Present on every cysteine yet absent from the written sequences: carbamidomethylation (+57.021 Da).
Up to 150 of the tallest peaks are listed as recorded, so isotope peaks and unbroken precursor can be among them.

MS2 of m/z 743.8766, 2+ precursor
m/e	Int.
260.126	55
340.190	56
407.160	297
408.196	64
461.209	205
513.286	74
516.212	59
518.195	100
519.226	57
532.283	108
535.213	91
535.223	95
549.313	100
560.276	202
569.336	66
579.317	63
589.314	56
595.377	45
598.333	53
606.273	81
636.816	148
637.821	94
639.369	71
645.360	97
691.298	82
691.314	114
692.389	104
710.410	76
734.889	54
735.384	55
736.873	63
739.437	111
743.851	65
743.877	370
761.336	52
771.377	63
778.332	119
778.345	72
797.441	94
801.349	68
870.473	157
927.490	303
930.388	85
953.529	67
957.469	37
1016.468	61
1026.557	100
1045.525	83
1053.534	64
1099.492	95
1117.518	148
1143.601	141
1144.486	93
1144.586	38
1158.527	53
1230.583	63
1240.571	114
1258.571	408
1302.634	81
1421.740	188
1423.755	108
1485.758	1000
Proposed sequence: LAEM(ox)VGPGALEIDR [0.90]
Calculated mass: 1485.7497 Da; Intensity explained: 19%; Cleavages seen: 7 of 13; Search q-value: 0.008; Measured neutral mass: 1485.739 Da
Peaks accounted for:
461.209: b4
532.283: y4
560.276: b5
645.360: y5
734.889: p-H2O++
735.384: p-NH3++
771.377: b8
870.473: y8
927.490: y9
1026.557: y10
1302.634: y12

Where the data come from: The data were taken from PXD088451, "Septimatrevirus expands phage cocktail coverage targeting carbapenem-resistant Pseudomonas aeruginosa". Proteins were digested with trypsin. Analysis was carried out on timsTOF HT.